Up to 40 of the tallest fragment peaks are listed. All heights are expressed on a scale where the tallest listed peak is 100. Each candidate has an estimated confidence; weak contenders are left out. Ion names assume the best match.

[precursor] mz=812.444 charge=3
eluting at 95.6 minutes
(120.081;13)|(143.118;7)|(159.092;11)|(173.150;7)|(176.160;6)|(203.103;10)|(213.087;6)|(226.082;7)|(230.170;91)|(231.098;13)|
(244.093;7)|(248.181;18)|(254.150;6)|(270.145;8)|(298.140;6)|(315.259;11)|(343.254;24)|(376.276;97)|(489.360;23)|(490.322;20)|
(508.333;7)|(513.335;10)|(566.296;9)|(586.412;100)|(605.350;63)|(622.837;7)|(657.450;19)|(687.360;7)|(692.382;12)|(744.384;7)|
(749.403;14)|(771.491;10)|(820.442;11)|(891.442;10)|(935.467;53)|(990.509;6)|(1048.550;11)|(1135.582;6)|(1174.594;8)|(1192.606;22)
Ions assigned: y1 = 376.276 | y2 = 489.360 | y3 = 586.412 | y4 = 657.450 | y5 = 771.491 | b1 = 343.254 | b2 = 490.322 | b3 = 605.350 | b4 = 692.382 | b5 = 749.403 | b6 = 820.442 | b7 = 935.467 | b8 = 1048.550 | b9 = 1135.582 | b10 = 1192.606 | b10-18 = 1174.594 | a1 = 315.259 | TE-28 internal = 203.103 | TE-18 internal = 213.087 | EN-18 internal = 226.082 | TE internal = 231.098 | EN internal = 244.093 | imm(F) = 120.081 | cleaved tag = 230.170
First choice: [TMT6plex]-IFN[Deamidated]SGADLSGITEENAPLK[TMT6plex]
Probability: 0.99
Modified residues: a TMT 6/10/11-plex tag on the N-terminus, deamidation on N3 and a TMT 6/10/11-plex tag on K19
Cleavages seen: 15 of 18
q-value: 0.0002

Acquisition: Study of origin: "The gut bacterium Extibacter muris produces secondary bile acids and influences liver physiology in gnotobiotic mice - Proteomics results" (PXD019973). Biological source: Mus musculus. Proteolytic enzyme: trypsin. Run on Q Exactive HF.